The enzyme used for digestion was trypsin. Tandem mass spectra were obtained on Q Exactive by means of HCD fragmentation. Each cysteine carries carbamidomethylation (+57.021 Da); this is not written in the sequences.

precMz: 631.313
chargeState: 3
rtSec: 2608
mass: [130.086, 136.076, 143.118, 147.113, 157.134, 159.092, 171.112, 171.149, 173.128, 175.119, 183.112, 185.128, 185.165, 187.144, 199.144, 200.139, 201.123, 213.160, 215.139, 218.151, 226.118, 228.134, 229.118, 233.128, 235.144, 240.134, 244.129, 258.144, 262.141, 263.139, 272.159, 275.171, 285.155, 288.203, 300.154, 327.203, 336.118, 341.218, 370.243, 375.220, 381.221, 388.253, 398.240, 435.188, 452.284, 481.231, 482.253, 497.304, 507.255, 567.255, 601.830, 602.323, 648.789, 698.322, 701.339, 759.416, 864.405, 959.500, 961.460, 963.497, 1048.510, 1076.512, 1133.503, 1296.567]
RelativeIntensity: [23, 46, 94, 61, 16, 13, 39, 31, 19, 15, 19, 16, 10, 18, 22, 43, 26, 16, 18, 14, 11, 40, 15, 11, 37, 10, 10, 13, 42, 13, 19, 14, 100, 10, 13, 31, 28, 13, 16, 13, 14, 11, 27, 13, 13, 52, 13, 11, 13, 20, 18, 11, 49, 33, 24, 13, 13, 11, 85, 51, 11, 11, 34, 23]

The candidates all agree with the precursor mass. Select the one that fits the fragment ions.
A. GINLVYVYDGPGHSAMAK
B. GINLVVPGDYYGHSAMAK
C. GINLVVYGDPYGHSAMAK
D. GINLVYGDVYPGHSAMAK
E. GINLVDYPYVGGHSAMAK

Option C: GINLVVYGDPYGHSAMAK. Number of matched b and y ions: 11 for A, 12 for B, 16 for C, 11 for D and 9 for E.

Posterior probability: 0.90
Peak assignments:
130.086: y1-NH3
136.076: Imm-Y
143.118: a2
147.113: y1
171.112: b2
171.149: internal VV-CO
185.165: internal LV-CO
199.144: internal VV
200.139: y2-H2O
201.123: y2-NH3
213.160: internal LV
218.151: y2
228.134: internal IN
235.144: internal VY-CO
263.139: internal VY
285.155: b3
327.203: internal NLV
336.118: internal YGD
341.218: internal INL
370.243: a4
398.240: b4
435.188: internal VYGD
481.231: y9++
497.304: b5
507.255: y5
567.255: y11++
648.789: y12++
698.322: y13++
701.339: y7
864.405: y8
961.460: y9
1133.503: y11
1296.567: y12